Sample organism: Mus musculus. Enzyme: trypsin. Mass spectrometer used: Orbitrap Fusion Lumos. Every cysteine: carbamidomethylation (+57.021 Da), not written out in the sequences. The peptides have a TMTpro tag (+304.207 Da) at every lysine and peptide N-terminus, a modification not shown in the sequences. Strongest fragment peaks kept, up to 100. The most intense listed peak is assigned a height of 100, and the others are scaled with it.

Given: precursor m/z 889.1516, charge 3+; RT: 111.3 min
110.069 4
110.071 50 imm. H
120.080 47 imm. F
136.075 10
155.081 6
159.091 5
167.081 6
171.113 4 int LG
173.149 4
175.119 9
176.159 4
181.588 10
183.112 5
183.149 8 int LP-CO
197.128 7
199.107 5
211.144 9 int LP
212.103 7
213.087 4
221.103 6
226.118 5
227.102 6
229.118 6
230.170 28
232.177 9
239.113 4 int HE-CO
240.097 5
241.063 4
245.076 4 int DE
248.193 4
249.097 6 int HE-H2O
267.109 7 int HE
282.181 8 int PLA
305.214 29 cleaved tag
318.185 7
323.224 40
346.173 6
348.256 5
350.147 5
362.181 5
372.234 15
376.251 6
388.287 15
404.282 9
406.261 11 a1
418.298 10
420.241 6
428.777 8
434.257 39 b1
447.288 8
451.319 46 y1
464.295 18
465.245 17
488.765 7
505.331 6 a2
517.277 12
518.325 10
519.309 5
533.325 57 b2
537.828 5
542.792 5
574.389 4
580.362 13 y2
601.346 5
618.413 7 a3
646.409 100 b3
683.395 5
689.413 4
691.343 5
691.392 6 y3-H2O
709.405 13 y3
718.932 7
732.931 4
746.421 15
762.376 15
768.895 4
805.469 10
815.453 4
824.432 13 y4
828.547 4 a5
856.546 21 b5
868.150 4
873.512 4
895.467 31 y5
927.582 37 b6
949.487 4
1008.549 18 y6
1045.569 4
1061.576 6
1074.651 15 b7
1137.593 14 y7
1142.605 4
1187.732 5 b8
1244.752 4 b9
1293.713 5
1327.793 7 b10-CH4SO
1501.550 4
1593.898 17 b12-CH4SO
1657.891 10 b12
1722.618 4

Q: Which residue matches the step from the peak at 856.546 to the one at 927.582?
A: The gap is 71.036, which matches alanine (A), residue mass 71.037.

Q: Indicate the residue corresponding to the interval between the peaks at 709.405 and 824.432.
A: The step is 115.027; aspartate (D) has residue mass 115.027 and matches it.

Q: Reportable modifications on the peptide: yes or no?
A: Yes, the peptide has oxidation on M10.

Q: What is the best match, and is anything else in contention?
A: EVLPLAFLGM[+15.9949]HEIADEEK 99%

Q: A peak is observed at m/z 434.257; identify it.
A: Peak m/z 434.257 -> b1: the first residue (E), charge 1+.

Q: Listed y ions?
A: y1, y2, y3, y4, y5, y6 and y7.

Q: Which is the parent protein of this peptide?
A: Proteasome adapter and scaffold protein ECM29 (Ecpas, Q6PDI5), residues 1475 to 1492.